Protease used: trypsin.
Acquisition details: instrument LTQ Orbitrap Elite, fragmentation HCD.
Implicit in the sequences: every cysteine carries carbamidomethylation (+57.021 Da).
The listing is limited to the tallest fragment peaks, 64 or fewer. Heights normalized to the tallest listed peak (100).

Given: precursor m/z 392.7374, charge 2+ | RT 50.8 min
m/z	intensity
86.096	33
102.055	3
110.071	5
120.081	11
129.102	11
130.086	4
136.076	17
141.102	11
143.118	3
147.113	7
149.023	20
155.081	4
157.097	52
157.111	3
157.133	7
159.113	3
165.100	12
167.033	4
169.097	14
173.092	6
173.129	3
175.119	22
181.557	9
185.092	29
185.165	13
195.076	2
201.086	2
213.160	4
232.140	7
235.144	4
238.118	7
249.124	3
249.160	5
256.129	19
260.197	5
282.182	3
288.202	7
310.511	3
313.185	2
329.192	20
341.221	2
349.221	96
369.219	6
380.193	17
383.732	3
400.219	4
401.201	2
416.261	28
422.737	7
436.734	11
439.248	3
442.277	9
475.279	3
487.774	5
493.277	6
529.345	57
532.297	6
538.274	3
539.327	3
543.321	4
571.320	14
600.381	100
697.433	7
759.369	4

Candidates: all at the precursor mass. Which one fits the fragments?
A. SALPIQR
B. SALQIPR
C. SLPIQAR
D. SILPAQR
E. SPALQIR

Option E: SPALQIR. Matches (b and y ions) = 5 for A, 4 for B, 4 for C, 3 for D and 9 for E.

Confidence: very strong
Annotation:
imm. L/I: 86.096
int(PA-CO): 141.102
a2: 157.097
int(PA): 169.097
y1: 175.119
b2: 185.092
b3-H2O: 238.118
b3: 256.129
int(PAL): 282.182
y2: 288.202
int(ALQ): 313.185
y6++: 349.221
precursor-H2O++: 383.732
y3: 416.261
y4: 529.345
y5: 600.381
y6: 697.433